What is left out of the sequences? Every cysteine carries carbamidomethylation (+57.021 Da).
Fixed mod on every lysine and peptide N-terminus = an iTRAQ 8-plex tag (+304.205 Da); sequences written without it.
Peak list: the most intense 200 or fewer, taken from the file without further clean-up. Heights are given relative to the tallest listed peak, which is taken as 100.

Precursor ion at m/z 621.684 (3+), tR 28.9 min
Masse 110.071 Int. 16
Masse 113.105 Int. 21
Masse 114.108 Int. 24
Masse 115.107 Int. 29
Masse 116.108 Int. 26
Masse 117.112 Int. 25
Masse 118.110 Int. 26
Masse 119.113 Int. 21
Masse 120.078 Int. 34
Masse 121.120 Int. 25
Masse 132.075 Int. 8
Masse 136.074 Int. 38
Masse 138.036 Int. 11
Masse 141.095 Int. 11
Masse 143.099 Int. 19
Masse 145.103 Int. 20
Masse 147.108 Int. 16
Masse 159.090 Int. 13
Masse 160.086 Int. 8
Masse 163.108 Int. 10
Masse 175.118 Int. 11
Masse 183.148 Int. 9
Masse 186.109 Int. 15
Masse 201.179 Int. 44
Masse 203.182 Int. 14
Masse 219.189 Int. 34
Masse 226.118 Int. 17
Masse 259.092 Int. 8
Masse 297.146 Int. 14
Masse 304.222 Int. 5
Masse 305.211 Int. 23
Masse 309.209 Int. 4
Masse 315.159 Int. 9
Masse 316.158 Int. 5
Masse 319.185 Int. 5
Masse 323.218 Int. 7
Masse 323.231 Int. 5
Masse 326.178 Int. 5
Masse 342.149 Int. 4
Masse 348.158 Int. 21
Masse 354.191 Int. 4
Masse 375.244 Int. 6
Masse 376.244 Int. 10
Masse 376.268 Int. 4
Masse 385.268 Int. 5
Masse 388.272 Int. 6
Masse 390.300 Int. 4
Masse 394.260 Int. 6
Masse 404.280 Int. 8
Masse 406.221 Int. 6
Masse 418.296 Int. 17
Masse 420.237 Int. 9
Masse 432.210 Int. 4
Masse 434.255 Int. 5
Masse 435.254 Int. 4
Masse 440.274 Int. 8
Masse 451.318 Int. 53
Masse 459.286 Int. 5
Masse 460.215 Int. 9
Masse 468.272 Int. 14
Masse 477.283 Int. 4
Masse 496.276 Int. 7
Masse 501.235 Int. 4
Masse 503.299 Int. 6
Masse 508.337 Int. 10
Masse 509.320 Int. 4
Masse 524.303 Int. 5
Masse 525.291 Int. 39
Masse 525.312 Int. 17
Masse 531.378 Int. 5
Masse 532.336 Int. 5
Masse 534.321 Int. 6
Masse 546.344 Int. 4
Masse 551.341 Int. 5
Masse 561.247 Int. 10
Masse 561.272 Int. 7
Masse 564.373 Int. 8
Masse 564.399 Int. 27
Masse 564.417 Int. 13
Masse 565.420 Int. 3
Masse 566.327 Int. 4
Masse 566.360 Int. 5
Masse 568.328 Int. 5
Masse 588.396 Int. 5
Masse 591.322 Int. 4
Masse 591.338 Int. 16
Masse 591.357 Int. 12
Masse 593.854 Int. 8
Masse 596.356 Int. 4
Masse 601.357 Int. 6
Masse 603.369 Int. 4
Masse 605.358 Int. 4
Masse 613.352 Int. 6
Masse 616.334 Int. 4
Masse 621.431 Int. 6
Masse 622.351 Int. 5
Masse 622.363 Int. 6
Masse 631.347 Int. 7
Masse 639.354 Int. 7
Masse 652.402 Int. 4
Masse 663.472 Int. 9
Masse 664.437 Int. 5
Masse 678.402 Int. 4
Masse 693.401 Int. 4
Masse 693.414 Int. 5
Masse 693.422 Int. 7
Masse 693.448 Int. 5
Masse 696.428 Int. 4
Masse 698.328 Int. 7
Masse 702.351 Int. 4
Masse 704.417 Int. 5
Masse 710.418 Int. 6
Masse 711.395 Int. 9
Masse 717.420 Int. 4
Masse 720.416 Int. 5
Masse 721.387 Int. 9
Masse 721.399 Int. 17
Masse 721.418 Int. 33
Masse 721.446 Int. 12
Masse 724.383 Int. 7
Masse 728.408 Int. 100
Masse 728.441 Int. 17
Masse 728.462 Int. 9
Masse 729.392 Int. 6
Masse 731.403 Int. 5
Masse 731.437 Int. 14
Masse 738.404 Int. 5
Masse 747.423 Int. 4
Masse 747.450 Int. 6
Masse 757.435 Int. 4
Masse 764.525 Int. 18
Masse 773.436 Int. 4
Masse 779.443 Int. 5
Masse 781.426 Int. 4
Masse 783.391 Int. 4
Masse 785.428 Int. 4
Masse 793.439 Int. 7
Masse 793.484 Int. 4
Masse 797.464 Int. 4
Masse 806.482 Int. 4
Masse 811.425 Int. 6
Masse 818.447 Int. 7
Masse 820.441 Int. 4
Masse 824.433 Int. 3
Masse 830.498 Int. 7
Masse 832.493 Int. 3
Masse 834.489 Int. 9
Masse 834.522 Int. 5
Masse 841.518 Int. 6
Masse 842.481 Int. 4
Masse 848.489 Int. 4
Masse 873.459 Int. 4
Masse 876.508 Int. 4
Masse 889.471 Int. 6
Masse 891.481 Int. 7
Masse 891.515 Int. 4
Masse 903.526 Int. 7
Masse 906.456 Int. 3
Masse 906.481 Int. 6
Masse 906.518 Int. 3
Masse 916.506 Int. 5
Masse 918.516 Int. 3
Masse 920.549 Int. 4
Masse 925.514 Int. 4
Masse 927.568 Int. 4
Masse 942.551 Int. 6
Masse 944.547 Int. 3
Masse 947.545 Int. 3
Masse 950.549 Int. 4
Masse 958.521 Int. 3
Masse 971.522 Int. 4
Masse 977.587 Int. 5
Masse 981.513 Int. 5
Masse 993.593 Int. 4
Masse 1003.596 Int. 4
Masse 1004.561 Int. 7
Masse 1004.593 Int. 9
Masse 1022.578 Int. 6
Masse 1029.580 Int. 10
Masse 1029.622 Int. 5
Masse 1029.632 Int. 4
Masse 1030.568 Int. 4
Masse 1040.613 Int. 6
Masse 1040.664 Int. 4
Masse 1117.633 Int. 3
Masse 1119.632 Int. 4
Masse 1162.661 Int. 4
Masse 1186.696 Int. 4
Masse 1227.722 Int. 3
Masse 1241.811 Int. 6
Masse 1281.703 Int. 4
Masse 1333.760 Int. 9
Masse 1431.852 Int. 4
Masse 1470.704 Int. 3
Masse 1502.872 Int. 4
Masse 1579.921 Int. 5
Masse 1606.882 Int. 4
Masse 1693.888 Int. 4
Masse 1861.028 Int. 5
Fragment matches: 175.118: y1+ | 503.299: y4+ | 631.347: y5+ | 728.408: y6+ | 942.551: y8+ | 1029.580: y9+ | 468.272: b1+ | 525.291: b2+ | 721.418: b4+ | 834.489: b5+ | 1022.578: b7+ | 613.352: y5-H2O+ | 925.514: y8-NH3+ | 903.526: b6-H2O+ | 1004.561: b7-H2O+ | 1117.633: b8-H2O+ | 440.274: a1+ | 693.422: a4+ | 136.074: immonium Y | 305.211: cleaved tag | 113.105: reporter ion | 114.108: reporter ion | 115.107: reporter ion | 116.108: reporter ion | 117.112: reporter ion | 118.110: reporter ion | 119.113: reporter ion | 121.120: reporter ion
Peptide: YGPVISTIPQQLSR (confident, 99%)
Modified residues: only the fixed ones
Elemental formula: C77[13C]7H139N22[15N]O24
Matched intensity: 30%
Bond coverage: 10 of 13
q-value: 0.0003
Taxon: Arachis hypogaea
Neutral mass: 1862.030 Da
Residues the ladder does not order: P3-V4, Q11-S13

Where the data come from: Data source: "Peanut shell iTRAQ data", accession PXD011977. Organism(s): Arachis hypogaea. The sample: run type: fraction series; material: shell; extract: high-pH reversed-phase peptide fraction; itraq channels: mixed treatment conditions. enzyme=trypsin. Acquisition was done on TripleTOF 5600.